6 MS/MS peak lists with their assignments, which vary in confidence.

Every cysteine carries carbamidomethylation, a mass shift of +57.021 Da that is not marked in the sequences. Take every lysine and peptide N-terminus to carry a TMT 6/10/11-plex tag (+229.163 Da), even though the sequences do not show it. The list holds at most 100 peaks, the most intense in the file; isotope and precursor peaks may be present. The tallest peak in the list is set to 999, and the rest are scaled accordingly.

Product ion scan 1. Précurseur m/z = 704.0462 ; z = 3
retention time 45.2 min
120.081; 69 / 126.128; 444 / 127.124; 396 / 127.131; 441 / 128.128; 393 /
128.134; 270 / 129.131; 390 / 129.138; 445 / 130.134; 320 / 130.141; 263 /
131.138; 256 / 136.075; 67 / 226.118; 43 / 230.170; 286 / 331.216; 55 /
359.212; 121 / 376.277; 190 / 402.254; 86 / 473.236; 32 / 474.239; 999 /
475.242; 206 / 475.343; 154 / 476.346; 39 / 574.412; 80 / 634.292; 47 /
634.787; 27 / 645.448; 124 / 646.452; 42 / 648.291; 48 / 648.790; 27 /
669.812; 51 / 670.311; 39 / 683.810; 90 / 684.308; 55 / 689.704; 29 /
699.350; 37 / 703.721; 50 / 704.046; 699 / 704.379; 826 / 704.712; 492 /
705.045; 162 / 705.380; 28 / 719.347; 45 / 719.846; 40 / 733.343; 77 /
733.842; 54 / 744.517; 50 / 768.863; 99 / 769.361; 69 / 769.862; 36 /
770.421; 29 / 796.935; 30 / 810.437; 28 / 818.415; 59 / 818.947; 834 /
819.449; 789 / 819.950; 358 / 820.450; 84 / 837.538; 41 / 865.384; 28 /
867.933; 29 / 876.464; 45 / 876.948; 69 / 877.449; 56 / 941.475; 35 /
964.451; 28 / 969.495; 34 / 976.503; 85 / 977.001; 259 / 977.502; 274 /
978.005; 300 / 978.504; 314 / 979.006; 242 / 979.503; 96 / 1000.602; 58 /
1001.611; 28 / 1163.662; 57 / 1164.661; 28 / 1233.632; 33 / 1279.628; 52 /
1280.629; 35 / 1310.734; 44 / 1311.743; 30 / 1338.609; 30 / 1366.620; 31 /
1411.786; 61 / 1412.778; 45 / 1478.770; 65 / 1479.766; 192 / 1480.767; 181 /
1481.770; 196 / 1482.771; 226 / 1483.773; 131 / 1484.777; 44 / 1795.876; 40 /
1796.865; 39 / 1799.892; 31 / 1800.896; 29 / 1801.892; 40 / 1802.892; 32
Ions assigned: nothing assigned
Likeliest peptide: none found

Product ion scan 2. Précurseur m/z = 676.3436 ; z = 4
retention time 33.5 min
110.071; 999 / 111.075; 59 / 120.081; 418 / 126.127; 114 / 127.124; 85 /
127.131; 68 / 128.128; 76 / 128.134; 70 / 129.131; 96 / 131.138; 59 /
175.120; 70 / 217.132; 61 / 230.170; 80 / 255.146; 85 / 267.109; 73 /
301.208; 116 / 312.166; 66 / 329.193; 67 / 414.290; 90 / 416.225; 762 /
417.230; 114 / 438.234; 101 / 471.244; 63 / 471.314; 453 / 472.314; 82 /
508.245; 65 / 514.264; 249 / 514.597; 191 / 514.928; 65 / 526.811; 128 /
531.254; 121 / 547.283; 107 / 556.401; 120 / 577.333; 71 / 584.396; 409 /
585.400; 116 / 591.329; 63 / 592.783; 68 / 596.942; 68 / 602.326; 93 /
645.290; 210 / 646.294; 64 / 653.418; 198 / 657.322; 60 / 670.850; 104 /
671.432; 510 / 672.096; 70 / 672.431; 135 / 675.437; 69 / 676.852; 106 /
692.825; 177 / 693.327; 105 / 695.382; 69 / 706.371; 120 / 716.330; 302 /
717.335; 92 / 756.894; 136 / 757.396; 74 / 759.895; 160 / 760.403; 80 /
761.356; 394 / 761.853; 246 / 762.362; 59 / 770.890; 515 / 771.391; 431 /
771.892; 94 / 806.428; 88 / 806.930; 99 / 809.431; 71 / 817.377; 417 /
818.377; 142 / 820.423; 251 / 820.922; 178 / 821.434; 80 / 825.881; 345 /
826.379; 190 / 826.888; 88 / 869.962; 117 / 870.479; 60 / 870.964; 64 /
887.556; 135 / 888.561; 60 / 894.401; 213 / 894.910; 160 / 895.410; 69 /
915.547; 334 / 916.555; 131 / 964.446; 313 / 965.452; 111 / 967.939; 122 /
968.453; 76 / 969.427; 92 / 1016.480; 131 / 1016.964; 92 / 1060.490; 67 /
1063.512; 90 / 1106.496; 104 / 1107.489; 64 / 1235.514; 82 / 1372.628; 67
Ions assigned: 175.120 (y1 +R), 329.193 (y3 +GP), 416.225 (y4 +S), 531.254 (y5 +D), 645.290 (y6 +N), 716.330 (y7 +A), 817.377 (y8 +T), 964.446 (y9 +F), 1063.512 (y10 +V), 692.825 (y13++ +AE(na)V), 761.356 (y14++ +H), 825.881 (y15++ +E), 894.401 (y16++ +H), 967.939 (y17++ +F), 1016.480 (y18++ +P), 301.208 (b1 +A), 414.290 (b2 +L), 471.314 (b3 +G), 584.396 (b4 +I), 671.432 (b5 +S), 915.547 (b7 +PF), 526.811 (b8++ +H), 591.329 (b9++ +E), 695.382 (b11++ +HA), 770.890 (b12++ +E(na)), 514.264 (b12+++), 820.423 (b13++ +V), 547.283 (b13+++), 869.962 (b14++ +V), 255.146 (y2-NH3), 312.166 (y3-NH3), 653.418 (b5-H2O), 556.401 (a4), 887.556 (a7), 672.096 (prec-NH3++++), 267.109 (internal HE), 110.071 (imm H), 120.081 (imm F), 230.170 (intact tag), 126.127 (reporter ion), 127.124 (reporter ion), 127.131 (reporter ion), 128.128 (reporter ion), 128.134 (reporter ion), 129.131 (reporter ion), 131.138 (reporter ion), 111.075 (imm H 13C), 417.230 (y4 13C), 472.314 (b3 13C), 514.597 (b12+++ 13C), 514.928 (b12+++ 13C2), 585.400 (b4 13C), 646.294 (y6 13C), 672.431 (b5 13C), 693.327 (y13++ 13C), 717.335 (y7 13C), 761.853 (y14++ 13C), 762.362 (y14++ 13C2), 771.391 (b12++ 13C), 771.892 (b12++ 13C2), 818.377 (y8 13C), 820.922 (b13++ 13C), 826.379 (y15++ 13C), 826.888 (y15++ 13C2), 888.561 (a7 13C), 894.910 (y16++ 13C), 895.410 (y16++ 13C2), 916.555 (b7 13C), 965.452 (y9 13C)
Likeliest peptide: ALGISPFHEHAEVVFTANDSGPR with a sodium ion in place of a proton (+21.982 Da); the site is not settled, probable, 90%
Protein: Transthyretin (TTR, P02766); Protein's organism: Homo sapiens

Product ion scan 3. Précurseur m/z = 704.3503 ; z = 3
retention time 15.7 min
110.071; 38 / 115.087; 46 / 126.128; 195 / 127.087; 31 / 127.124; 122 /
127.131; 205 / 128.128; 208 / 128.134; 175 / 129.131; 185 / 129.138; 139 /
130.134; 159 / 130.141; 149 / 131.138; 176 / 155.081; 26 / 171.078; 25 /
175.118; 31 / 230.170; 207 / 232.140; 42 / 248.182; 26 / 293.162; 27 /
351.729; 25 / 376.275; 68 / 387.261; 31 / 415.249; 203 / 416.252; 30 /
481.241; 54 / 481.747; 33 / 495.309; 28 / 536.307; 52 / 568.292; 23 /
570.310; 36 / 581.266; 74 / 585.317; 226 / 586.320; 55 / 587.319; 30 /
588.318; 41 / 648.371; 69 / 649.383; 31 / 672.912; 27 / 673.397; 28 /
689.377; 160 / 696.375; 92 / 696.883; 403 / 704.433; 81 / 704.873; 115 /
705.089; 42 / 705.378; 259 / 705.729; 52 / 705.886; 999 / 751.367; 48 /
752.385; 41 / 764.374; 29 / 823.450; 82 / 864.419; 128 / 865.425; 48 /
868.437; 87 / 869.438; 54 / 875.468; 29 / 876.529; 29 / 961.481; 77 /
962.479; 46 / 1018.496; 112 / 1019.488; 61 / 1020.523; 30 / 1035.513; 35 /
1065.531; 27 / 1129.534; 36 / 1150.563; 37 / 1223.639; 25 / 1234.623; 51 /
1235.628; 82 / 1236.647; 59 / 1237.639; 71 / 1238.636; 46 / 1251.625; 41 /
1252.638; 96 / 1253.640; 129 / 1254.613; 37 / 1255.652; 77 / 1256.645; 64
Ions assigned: 175.118 (y1 +R), 232.140 (y2 +G), 581.266 (y5 +GYE), 751.367 (y7 +GI), 864.419 (y8 +P(ox)), 961.481 (y9 +P), 481.241 (y9++), 1018.496 (y10 +G), 415.249 (b2 +GQ), 585.317 (b4 +P(ox)G), 868.437 (b7 +P(ox)P(ox)G), 1150.563 (b10 +PQG), 1129.534 (y11-NH3), 568.292 (b4-NH3), 387.261 (a2), 230.170 (intact tag), 126.128 (reporter ion), 127.124 (reporter ion), 127.131 (reporter ion), 128.128 (reporter ion), 128.134 (reporter ion), 129.131 (reporter ion), 129.138 (reporter ion), 130.134 (reporter ion), 130.141 (reporter ion), 131.138 (reporter ion), 416.252 (b2 13C), 481.747 (y9++ 13C), 586.320 (b4 13C), 587.319 (b4 13C2), 865.425 (y8 13C), 869.438 (b7 13C), 962.479 (y9 13C)
Likeliest peptide: GQP(ox)GP(ox)P(ox)GPQGPP(ox)GIGYEGR, likely, 70%

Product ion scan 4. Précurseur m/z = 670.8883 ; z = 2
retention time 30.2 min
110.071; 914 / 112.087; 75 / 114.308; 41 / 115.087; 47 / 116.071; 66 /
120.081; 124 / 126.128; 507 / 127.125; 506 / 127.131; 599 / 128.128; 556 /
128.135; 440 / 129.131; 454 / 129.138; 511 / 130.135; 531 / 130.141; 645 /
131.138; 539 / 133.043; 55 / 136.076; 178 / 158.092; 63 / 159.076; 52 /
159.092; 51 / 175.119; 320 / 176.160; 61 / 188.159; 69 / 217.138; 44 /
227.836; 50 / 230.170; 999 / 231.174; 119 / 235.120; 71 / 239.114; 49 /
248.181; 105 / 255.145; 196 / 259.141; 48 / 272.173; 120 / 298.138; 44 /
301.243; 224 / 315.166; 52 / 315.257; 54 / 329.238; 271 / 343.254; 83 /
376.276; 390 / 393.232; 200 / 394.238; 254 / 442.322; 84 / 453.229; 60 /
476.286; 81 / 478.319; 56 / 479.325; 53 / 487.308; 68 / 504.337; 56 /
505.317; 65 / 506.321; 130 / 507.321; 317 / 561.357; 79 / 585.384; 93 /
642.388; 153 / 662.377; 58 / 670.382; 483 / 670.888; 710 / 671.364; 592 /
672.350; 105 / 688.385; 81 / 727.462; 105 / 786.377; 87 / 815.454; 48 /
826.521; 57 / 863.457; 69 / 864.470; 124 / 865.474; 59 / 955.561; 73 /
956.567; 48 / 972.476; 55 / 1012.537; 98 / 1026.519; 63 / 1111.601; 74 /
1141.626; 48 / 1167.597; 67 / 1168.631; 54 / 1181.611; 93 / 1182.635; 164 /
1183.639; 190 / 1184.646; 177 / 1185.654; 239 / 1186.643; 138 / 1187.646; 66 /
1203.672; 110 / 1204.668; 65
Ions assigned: 175.119 (y1 +R), 272.173 (y2 +P), 786.377 (y7), 1012.537 (y9 +LL), 329.238 (b1 +V), 442.322 (b2 +L), 727.462 (b5 +LDG), 826.521 (b6 +V), 955.561 (b7 +Q(deam)), 158.092 (y1-NH3), 255.145 (y2-NH3), 301.243 (a1), 662.377 (prec-NH3++), 670.888 (prec++), 112.087 (imm R-NH3), 230.170 (intact tag), 126.128 (reporter ion), 127.125 (reporter ion), 127.131 (reporter ion), 128.128 (reporter ion), 128.135 (reporter ion), 129.131 (reporter ion), 129.138 (reporter ion), 130.135 (reporter ion), 130.141 (reporter ion), 131.138 (reporter ion), 231.174 (intact tag 13C), 956.567 (b7 13C)
Likeliest peptide: VLLDGVQ(deam)NPR, confident, 98%
Modified residues: deamidation on Q7; Monoisotopic mass: 1339.7663 Da; Protein: Complement C3 (C3, P01024); Protein's organism: Homo sapiens

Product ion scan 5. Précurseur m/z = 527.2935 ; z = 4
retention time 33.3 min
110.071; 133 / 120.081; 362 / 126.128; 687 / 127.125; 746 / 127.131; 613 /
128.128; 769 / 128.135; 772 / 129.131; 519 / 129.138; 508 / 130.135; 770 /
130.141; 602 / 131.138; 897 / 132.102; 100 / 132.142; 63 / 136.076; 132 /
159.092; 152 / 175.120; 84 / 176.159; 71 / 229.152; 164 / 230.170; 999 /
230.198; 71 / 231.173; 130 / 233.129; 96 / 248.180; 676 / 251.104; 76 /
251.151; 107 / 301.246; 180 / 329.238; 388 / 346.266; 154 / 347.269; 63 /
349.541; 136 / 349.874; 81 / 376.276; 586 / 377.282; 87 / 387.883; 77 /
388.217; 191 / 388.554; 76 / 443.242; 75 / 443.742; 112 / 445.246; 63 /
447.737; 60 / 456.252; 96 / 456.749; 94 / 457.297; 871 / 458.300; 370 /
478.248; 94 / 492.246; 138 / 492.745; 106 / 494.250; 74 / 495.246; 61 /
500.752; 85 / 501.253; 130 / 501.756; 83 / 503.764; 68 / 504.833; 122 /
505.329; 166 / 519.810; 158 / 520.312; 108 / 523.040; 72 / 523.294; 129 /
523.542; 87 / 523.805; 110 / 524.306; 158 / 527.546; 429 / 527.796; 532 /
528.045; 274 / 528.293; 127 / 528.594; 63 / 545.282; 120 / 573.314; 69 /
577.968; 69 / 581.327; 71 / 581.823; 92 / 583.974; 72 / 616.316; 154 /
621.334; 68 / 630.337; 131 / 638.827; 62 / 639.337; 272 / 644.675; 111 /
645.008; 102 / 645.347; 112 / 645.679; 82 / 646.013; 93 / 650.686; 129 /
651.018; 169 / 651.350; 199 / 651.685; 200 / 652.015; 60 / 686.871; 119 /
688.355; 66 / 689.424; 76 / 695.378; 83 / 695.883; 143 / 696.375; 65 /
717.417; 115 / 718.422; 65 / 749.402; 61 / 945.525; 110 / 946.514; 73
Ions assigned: 376.276 (y1 +K), 504.833 (y4++ +FQK), 581.327 (y5++ +D(ca)), 387.883 (y5+++), 695.378 (y7++ +LD), 329.238 (b1 +V), 457.297 (b2 +Q), 717.417 (b4 +PY), 945.525 (b6 +LD), 301.246 (a1), 689.424 (a4), 523.040 (prec-NH3++++), 120.081 (imm F), 136.076 (imm Y), 230.170 (intact tag), 126.128 (reporter ion), 127.125 (reporter ion), 127.131 (reporter ion), 128.128 (reporter ion), 128.135 (reporter ion), 129.131 (reporter ion), 129.138 (reporter ion), 130.135 (reporter ion), 130.141 (reporter ion), 131.138 (reporter ion), 132.142 (reporter ion 13C), 231.173 (intact tag 13C), 377.282 (y1 13C), 458.300 (b2 13C), 523.294 (prec-NH3++++ 13C), 523.542 (prec-NH3++++ 13C2), 581.823 (y5++ 13C), 718.422 (b4 13C)
Likeliest peptide: VQPYLDDFQKK and a calcium ion in place of two protons (+37.947 Da), position not fixed by the fragments, probable, 90%
Protein: Apolipoprotein A-I (APOA1, P02647); Protein's organism: Homo sapiens

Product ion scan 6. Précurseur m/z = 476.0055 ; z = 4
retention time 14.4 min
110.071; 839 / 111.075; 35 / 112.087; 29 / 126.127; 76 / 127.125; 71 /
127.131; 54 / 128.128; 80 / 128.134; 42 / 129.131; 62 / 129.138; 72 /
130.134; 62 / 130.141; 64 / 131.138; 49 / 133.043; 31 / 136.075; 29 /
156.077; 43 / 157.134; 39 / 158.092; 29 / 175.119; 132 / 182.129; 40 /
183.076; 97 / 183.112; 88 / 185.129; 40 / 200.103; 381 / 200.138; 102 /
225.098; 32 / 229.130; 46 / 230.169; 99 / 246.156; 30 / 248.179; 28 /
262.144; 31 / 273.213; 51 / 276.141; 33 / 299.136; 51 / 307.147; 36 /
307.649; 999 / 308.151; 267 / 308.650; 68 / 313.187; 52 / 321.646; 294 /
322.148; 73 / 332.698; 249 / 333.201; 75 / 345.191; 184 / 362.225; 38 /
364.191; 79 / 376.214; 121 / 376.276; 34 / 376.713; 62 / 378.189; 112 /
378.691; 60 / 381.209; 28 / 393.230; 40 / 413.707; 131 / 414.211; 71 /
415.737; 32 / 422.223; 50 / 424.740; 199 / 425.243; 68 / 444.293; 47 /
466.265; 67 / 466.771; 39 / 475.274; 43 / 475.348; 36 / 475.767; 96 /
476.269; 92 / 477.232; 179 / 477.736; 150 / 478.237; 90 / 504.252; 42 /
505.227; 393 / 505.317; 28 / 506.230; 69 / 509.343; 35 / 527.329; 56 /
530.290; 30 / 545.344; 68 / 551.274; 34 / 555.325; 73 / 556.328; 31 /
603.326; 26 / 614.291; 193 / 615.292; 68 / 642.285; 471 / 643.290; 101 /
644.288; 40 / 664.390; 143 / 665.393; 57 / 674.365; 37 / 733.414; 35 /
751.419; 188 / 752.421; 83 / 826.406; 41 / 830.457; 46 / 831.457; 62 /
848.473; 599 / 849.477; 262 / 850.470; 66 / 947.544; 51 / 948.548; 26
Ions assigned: nothing assigned
Likeliest peptide: no confident match

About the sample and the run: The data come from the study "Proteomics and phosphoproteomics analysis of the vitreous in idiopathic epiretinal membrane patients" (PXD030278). Origin (species): Homo sapiens. Digestion of the proteins employed trypsin. Acquired on Orbitrap Exploris 480 with HCD.